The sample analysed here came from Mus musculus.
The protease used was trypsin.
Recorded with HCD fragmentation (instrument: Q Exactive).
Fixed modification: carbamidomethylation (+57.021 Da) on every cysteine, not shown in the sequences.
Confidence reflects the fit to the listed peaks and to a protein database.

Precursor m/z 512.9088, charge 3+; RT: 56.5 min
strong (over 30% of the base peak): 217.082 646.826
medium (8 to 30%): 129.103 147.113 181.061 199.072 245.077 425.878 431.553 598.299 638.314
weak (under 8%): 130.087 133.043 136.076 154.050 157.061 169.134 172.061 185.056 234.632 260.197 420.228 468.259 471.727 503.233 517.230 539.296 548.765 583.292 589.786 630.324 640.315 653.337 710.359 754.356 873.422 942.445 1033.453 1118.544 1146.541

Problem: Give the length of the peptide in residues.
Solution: Residue count: 13.

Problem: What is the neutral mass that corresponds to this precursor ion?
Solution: 1535.705 Da, i.e. (m/z − 1.00728) × 3.

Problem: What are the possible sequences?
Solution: DEPVRDANGYCIK 99%

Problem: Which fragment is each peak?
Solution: y11²⁺ 646.826; a2 217.082; y11³⁺ 431.553; b2 245.077; y10²⁺ 598.299; y1 147.113; y11-NH3²⁺ 638.314; y1-H2O 129.103; y1-NH3 130.087; y3 420.228; y5 640.315; y9²⁺ 548.765; Imm-Y 136.076; y2 260.197; Imm-C(cam) 133.043; y10-NH3²⁺ 589.786; y4 583.292; y6 754.356; internal-PVRDA 539.296; internal-PVRDAN 653.337; internal-PVRD 468.259